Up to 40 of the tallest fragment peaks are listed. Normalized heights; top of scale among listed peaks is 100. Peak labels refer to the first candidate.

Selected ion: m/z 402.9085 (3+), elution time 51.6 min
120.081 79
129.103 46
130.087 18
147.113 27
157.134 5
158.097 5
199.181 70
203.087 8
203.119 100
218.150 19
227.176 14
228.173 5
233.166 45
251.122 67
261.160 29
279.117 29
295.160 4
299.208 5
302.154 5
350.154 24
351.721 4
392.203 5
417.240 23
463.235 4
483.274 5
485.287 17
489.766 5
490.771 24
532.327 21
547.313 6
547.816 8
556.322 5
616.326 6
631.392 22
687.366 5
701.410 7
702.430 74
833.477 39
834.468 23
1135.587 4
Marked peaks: immonium F (120.081), y1-H2O (129.103), y1-NH3 (130.087), y1 (147.113), a2 (199.181), int. MA (203.087), y2 (218.150), b2 (227.176), int. VK (228.173), int. LF-CO (233.166), int. FM-CO (251.122), int. LF (261.160), int. FM (279.117), int. AVK (299.208), int. MAV (302.154), int. FMA (350.154), y6(2+) (351.721), int. LFM (392.203), y7(2+) (417.240), int. LFMA (463.235), int. AVKW (485.287), y8(2+) (490.771), y4 (532.327), y9(2+) (547.313), y5 (631.392), y6 (702.430), y7 (833.477)
Best candidate: LLFMAVKWAK
Conf.: 0.99
Competing matches: none in contention
Mods: none; Precursor mass error: +3.5 ppm; Share of listed intensity explained: 80%; Taxon: Homo sapiens; Stretches of unproven order: K7-W8

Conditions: The analysed material came from Homo sapiens. Cleaved with trypsin. Fragmentation = HCD.